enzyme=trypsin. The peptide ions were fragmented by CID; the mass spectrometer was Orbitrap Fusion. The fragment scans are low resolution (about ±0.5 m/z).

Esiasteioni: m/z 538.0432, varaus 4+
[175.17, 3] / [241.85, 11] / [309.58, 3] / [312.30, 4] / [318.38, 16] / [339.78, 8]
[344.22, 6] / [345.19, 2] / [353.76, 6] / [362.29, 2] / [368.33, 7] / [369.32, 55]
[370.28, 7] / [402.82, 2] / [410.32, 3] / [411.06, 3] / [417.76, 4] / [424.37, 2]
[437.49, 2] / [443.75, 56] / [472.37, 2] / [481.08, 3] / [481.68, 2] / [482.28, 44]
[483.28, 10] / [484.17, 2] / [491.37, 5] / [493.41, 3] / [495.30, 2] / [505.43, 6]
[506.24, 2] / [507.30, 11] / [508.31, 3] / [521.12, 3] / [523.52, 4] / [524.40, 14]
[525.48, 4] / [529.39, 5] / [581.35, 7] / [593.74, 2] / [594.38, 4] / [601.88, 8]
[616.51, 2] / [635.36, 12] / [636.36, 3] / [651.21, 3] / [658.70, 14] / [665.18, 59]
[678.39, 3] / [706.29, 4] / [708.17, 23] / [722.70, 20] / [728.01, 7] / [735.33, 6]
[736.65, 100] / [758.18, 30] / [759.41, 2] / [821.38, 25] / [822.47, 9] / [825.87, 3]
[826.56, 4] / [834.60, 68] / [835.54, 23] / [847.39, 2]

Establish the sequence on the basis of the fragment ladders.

For precursor m/z 538.0432 and charge 4+: neutral mass 2148.144 Da.

y ladder (C-terminus first), start = water + proton (19.018):
y1 175.17: +156.15 = R
y2 312.30: +137.13 = H
y3 369.32: +57.02 = G
y4 482.28: +112.96 = L/I
y5 581.35: +99.07 = V
y6 678.39: +97.04 = P
The whole peptide (MH+) lies 1470.76 above the last y ion, matching residues not identified by this step

b series from the N-terminal end, starting value H+ (1.007):
b1 344.22: +343.21 = N with the terminal +229.16
b2 507.30: +163.08 = Y
b3 635.36: +128.06 = Q
b4 706.29: +70.93 = A
b5 821.38: +115.09 = D

Given the precursor mass, the b ion at 821.38 and the y ion at 678.39 break bonds that are 650.39 apart: residues not identified by this step

These steps get as far as (tmt)-NYQAD<gap 650.39>PVLGHR, leaving the gaps open. I and L are not distinguished.

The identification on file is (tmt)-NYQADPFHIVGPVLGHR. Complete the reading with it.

PFHIVG weighs 650.354, for the gap of 650.39.
Whole peptide: calculated 2148.143 Da, measured 2148.144.

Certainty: 99%
Peak assignments:
175.17 y1
241.85 y4^2
312.30 y2
318.38 b3^2
344.22 b1
369.32 y3
370.28 y3 M+1
417.76 y8^2
443.75 y12^3
482.28 y4
483.28 y4 M+1
507.30 b2
508.31 b2 M+1
581.35 y5
601.88 b8^2
616.51 y11^2
635.36 b3
636.36 b3 M+1
658.70 b9^2
665.18 y12^2
678.39 y6
706.29 b4
708.17 b10^2
722.70 y13^2
736.65 b11^2
758.18 y14^2
821.38 b5
822.47 b5 M+1
834.60 b13^2 or y8